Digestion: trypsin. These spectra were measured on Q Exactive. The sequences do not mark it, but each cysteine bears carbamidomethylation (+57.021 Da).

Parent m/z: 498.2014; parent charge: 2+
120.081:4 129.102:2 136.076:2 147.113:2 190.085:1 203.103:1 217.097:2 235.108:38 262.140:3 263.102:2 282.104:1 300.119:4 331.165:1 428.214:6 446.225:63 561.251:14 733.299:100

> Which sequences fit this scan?
#1 DFGDDPSDK, 0.99

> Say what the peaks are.
- 733.30: y7
- 446.23: y4
- 235.11: a2
- 561.25: y5
- 428.21: y4-H2O
- 120.08: Imm-F
- 300.12: int. DPS
- 262.14: y2
- 263.10: b2
- 147.11: y1
- 129.10: y1-H2O
- 331.17: y3-H2O

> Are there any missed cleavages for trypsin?
Missed cleavages: none.